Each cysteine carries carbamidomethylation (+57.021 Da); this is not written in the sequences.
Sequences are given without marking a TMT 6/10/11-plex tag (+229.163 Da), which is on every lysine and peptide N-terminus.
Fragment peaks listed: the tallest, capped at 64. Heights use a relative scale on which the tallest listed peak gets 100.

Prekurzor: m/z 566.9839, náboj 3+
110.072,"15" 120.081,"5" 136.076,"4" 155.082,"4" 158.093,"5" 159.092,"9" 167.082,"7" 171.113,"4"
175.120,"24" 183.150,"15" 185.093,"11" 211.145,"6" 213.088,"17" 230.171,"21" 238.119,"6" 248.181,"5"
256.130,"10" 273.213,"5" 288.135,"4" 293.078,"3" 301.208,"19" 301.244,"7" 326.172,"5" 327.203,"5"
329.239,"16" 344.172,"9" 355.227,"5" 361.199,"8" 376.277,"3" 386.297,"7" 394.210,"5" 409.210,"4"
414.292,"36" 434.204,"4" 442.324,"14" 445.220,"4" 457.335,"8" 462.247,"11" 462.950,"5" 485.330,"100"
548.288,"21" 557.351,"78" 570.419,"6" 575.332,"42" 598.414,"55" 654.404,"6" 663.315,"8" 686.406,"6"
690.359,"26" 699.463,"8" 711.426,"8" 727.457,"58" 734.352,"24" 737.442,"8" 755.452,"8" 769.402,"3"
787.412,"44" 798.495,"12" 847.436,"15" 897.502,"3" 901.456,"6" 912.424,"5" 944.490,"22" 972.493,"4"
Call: VLREM[Oxidation]LSMYRR
Estimated confidence: tentative
Next best: VLREMLSM[Oxidation]YRR (tentative)
Identified fragments, assuming the first:
136.08	imm(Y)
158.09	y(1)-NH3
175.12	y(1)
230.17	intact tag
301.24	a(1)
329.24	b(1)
355.23	b(4)-H2O(2+)
442.32	b(2)
570.42	a(3)
598.41	b(3)
699.46	a(4)
727.46	b(4)
972.49	y(7)

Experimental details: The sample was obtained from Mus musculus. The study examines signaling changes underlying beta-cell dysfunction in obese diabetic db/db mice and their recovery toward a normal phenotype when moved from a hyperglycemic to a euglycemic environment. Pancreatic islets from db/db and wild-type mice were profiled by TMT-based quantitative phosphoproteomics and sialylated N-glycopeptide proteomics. Conditions of this sample: strain: C57BL/6J; material: pancreatic islets.